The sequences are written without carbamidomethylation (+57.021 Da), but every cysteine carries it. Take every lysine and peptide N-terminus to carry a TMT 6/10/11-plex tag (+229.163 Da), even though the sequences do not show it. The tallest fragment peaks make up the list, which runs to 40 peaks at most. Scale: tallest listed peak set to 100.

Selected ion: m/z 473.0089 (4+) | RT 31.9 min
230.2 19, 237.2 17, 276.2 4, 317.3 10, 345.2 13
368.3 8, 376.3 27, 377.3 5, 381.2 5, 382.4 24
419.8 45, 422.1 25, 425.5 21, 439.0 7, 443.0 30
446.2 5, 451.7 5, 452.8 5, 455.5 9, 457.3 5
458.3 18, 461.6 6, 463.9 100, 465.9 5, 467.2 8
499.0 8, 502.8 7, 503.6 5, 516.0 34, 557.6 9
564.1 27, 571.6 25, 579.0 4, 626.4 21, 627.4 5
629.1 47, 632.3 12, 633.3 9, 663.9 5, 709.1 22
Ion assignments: y1 +K at 376.3, y2 2+ +P at 237.2, y7 2+ at 564.1, y8 2+ +H at 632.3, y8 3+ at 422.1, y11 3+ +LPA at 516.0, b1 +D at 345.2, b2 +L at 458.3, b4 +PA at 626.4, b5 2+ +H at 382.4, b6 2+ +L at 439.0, b7 2+ +Q at 502.8, b8 2+ +H at 571.6, b9 2+ +D at 629.1, b9 3+ at 419.8, b10 2+ +C at 709.1, y3 2+ or a1 at 317.3, y1 isotope at 377.3, b4 isotope at 627.4
Top candidate: DLPAHLQHDCPK
Confidence: 99%
Next best: n/a
Formula: C77[13C]8H135N21[15N]2O23S
Error: +1.8 ppm
Explained intensity: 59%
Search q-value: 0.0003
From protein: TNF receptor-associated factor 4 (TRAF4, Q9BUZ4)
Location: 125-136

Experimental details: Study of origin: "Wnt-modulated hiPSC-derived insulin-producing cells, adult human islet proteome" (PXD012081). The origin of the sample is Homo sapiens. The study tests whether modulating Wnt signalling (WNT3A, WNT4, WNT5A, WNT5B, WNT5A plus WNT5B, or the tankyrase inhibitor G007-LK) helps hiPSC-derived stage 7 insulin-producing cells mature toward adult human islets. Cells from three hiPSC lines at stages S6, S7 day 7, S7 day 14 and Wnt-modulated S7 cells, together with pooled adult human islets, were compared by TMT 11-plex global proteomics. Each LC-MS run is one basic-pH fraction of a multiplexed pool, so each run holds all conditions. Conditions of this sample: run type: fraction series; material: hiPSC-derived pancreatic endocrine cells and adult pancreatic islets (mixed in TMT pool); extract: basic pH reversed-phase peptide fraction. Proteins were proteolysed with trypsin. Measured on Orbitrap Fusion (CID). Fragment m/z values are accurate only to about 0.5.